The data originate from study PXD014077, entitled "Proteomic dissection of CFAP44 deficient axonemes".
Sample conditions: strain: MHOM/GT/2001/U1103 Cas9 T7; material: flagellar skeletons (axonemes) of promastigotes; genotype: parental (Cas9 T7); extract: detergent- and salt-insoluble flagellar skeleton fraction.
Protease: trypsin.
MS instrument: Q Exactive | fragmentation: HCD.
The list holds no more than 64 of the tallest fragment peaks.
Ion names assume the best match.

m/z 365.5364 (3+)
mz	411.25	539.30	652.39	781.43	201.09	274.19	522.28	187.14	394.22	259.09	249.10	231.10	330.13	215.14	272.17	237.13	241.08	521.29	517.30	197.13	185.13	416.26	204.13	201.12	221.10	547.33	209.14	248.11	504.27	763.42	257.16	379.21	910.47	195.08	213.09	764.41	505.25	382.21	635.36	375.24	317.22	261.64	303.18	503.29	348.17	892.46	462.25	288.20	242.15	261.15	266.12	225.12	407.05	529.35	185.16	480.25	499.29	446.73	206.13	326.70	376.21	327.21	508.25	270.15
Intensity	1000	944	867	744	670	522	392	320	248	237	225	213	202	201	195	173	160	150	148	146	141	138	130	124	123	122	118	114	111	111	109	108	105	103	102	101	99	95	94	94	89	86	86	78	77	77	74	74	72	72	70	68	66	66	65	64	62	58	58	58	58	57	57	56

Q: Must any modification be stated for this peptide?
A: No, none.

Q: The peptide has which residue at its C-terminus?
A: R = arginine.

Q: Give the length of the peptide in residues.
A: It has 9 residues.

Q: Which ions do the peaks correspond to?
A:
274.19 → y(2) +VR
411.25 → y(3) +H
206.13 → y(3)²⁺
539.30 → y(4) +Q
652.39 → y(5) +L
326.70 → y(5)²⁺
781.43 → y(6) +E
261.15 → y(6)³⁺
910.47 → y(7) +E
185.13 → b(2) +LA
257.16 → y(2)-NH3
394.22 → y(3)-NH3
521.29 → y(4)-H2O
522.28 → y(4)-NH3
261.64 → y(4)-NH3²⁺
635.36 → y(5)-NH3
763.42 → y(6)-H2O
764.41 → y(6)-NH3
382.21 → y(6)-H2O²⁺
892.46 → y(7)-H2O
446.73 → y(7)-H2O²⁺
201.09 → int(AE)
209.14 → int(HV-CO)
231.10 → int(EE-CO)
237.13 → int(HV)
241.08 → int(EE-H2O)
242.15 → int(LQ)
259.09 → int(EE)
266.12 → int(QH)
330.13 → int(AEE)
379.21 → int(LQH)
508.25 → int(ELQH)

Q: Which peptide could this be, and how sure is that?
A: LAEELQHVR, probability 99%